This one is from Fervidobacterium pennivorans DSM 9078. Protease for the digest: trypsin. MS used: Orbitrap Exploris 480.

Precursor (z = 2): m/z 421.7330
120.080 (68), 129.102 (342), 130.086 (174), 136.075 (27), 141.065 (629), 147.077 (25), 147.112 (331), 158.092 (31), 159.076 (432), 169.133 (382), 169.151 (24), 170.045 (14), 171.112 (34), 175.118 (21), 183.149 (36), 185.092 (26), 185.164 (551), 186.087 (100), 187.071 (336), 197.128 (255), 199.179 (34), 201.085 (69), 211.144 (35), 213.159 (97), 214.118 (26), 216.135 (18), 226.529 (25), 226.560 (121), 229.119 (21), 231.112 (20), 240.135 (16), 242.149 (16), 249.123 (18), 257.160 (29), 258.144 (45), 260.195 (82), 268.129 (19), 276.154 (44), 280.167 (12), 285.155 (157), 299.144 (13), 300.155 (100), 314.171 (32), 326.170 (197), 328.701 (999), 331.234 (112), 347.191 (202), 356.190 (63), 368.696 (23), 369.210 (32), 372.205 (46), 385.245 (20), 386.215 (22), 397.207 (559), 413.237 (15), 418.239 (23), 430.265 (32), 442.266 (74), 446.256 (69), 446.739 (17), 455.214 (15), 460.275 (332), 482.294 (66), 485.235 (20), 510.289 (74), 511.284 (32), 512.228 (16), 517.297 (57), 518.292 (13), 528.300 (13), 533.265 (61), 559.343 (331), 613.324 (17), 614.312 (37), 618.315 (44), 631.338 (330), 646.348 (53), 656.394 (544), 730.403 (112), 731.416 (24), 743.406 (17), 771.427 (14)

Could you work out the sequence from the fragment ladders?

Given a precursor m/z of 421.7330 and a charge of 2+, the neutral mass equals 841.451 Da.

Series: y; read from: C-terminus; start: water plus a proton (19.018):
y1 147.112: +128.094 = K
y2 260.195: +113.083 = L/I
y3 331.234: +71.039 = A
y4 460.275: +129.041 = E
y5 559.343: +99.068 = V
y6 656.394: +97.051 = P
y7 771.427: +115.033 = D
Last y ion to whole peptide (MH+): 71.03 = A

From the N-terminus, the b series, with one proton (1.007) as its origin:
b(n) 187.071: +186.064 = possibly W, or A + D, or E + G
b(n) 512.228: +325.157 = a gap, not read here
What remains between the final b ion and the whole peptide (MH+, less water)? 312.22 = a mass that would fit R + R

The peptide ADPVEAIK is the match, with a theoretical mass of 841.455 Da. Note that the steps do not separate L from I.

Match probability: 0.99
Assigned peaks:
147.11	y1
260.20	y2
331.23	y3
460.28	y4
559.34	y5
656.39	y6
328.70	y6(2+)
771.43	y7
386.22	y7(2+)
187.07	b2
512.23	b5
129.10	y1-H2O
130.09	y1-NH3
442.27	y4-H2O
159.08	a2
300.16	int VEA
314.17	int EAI
326.17	int PVE
397.21	int PVEA
413.24	int VEAI
510.29	int PVEAI
Looks chimeric with: VPLDSVGR/2 at m/z 421.74, with y1 175.12, b2 197.13, y4 418.24, y5 533.27, y6 646.35, y7 743.41